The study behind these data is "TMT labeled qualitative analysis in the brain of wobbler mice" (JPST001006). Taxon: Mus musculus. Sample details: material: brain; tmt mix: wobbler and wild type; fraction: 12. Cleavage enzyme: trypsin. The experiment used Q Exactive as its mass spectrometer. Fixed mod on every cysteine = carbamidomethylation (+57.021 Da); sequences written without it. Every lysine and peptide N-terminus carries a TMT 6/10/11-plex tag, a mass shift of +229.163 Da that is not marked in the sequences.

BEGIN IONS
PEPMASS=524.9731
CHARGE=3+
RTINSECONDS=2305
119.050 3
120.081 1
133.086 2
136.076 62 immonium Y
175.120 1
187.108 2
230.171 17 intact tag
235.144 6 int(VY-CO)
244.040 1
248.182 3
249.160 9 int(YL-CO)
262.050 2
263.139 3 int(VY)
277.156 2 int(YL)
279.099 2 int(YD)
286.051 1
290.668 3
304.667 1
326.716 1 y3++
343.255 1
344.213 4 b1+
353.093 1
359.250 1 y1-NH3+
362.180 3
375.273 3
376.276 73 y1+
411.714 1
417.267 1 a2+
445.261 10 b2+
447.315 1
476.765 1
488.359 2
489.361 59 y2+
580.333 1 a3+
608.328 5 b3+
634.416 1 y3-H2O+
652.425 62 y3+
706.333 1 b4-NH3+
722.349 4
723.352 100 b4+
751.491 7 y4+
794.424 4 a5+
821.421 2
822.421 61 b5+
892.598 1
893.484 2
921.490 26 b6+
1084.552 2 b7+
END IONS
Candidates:
1. NTYDVVYLK - 0.99
Formula: C68[13C]8H119N13[15N]2O20; Mass error: +0.6 ppm; Share of listed intensity explained: 92%; Bonds covered: 8 of 8; Precursor neutral mass: 1571.897 Da; Residues whose order the peaks leave open: none